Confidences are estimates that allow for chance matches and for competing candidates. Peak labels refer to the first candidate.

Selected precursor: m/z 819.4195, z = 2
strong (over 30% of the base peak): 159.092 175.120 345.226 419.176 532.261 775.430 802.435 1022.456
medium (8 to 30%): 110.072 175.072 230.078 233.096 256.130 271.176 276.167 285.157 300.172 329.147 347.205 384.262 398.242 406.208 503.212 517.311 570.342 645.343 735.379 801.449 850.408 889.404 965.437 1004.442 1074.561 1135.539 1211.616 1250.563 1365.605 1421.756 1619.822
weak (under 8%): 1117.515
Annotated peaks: 175.120 y1 +R, 1074.561 y9, 1211.616 y10 +H, 1421.756 y12 +PL, 850.408 b8, 110.072 imm(H)
Peptide: ESPLHGTQNTINK[+43.0058]R
Probability correct: 0.30
Alternatives: -
Precursor neutral mass: 1636.824 Da

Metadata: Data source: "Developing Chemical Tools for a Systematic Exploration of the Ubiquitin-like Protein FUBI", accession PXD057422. The sample analysed here came from Homo sapiens. Recorded for this sample: strain: HEK293T; material: cell lysate pulldown; extract: neutravidin affinity pulldown. The proteins were cleaved with trypsin. The experiment used Orbitrap Exploris 480 as its mass spectrometer. The software merged each recognised isotope cluster into one peak at charge 1.